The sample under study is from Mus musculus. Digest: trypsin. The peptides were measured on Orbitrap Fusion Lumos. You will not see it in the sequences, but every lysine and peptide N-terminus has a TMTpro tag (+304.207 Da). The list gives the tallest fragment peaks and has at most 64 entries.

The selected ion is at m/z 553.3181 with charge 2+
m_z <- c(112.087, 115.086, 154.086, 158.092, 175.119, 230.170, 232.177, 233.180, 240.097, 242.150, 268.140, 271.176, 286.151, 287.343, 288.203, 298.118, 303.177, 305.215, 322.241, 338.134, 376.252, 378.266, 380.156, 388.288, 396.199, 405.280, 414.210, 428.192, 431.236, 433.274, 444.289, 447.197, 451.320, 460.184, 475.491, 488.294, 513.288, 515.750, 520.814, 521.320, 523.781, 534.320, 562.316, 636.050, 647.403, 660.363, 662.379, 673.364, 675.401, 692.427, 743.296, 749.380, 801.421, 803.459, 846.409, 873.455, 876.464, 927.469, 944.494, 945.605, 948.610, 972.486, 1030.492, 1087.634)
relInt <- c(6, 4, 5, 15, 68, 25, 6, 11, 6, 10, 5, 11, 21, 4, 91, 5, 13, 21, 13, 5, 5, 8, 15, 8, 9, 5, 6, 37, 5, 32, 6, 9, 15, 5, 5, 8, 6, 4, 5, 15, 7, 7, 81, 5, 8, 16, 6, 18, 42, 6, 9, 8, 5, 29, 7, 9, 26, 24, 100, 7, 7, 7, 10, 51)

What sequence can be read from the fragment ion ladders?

The precursor's neutral mass is 1104.622 Da, given m/z 553.3181 and charge 2+.

y ladder (C-terminus first), start = water + proton (19.018):
y1 175.119: +156.101 = R
y 303.177: +128.058 = tentatively Q, or A + G, order unknown
y 431.236: +128.059 = Q
y 673.364: +242.128 = tentatively E + L/I, order unknown
Delta (MH+ - last y): 432.26 = Q with the terminal +304.21

b series, N-terminal residue first, counted from a proton (1.007):
b1 433.274: +432.267 = Q with the terminal +304.21
b2 562.316: +129.042 = E
b3 675.401: +113.085 = L/I
b4 803.459: +128.058 = Q
Delta mass, final b ion to full peptide (MH+ minus water): 284.16 = tentatively Q + R, order unknown

Partial sequence: QELQ(128.058 Da)R. Mass does not tell L from I, so L stands for either.

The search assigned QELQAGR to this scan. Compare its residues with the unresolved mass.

AG weighs 128.059, for the gap of 128.058.
The peptide's calculated mass is 1104.621 Da.

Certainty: 90%
Fragment assignments:
b2: 562.316
y1: 175.119
b3: 675.401
b1: 433.274
b4: 803.459
cleaved tag: 305.215
y3-NH3: 286.151
y6: 673.364
y1-NH3: 158.092
y3: 303.177
a3: 647.403
a2: 534.320
R-NH3 immonium: 112.087
y4-NH3: 414.210
y4: 431.236
a1: 405.280